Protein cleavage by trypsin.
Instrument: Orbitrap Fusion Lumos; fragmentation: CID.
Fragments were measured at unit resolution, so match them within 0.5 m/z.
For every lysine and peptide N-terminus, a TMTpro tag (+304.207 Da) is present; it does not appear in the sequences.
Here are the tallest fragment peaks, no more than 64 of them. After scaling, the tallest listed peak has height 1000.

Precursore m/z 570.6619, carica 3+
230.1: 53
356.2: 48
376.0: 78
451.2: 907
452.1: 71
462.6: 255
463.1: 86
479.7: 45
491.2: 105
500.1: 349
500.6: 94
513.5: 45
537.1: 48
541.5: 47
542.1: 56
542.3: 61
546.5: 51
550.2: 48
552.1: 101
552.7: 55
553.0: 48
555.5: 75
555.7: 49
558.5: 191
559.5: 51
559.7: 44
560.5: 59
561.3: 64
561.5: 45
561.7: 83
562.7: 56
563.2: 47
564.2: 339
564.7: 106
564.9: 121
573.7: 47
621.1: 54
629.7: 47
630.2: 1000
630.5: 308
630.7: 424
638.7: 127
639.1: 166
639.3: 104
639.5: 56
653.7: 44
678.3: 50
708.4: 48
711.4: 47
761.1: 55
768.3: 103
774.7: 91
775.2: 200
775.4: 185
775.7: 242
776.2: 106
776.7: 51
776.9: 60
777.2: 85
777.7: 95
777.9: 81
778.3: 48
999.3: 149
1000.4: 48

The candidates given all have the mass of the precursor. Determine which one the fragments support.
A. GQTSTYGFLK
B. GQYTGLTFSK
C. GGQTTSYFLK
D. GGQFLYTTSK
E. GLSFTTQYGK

GQTSTYGFLK (A).

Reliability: secure, 99%
Peaks accounted for: y1+ at 451.2, y1+ iso1 at 452.1, b6-H2O++ at 462.6, b7-H2O++ at 491.2, b7++ at 500.1, y7++ at 560.5, a3+ at 563.2, y2+ at 564.2, b8++ at 573.7, b9++ at 630.2, b4+ at 678.3, y3+ at 711.4, y4+ at 768.3, b7+ at 999.3, b7+ iso1 at 1000.4